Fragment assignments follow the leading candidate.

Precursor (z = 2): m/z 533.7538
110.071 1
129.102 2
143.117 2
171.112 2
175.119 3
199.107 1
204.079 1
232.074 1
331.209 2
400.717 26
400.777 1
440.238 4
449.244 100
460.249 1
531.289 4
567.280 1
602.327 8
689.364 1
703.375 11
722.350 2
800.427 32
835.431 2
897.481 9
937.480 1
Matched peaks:
| m/z | ion |
|---|---|
| 175.119 | y1 +R |
| 722.350 | y6 |
| 835.431 | y7 +I |
| 232.074 | b2 +C[Carbamidomethyl]A |
| 204.079 | a2 |
Best hit: C[Carbamidomethyl]AITAYPDR, probability 80%; else M[Oxidation]TNTADIGAR with an M+1 precursor, probability 5%; else something unlisted, probability 15%
The fragments do not clearly separate these candidates.
Apparently also in the isolation window: VAPPTAAEVGR, charge 2, m/z 534.30; its peaks: b2 171.112, y3 331.209, y4 460.249, y5 531.289, y6 602.327, y7 703.375, y8 800.427, y9 897.481

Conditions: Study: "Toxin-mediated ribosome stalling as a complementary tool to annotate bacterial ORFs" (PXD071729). Taxon: Mycobacterium tuberculosis H37Rv. Protease: trypsin. Data acquired on Orbitrap Eclipse.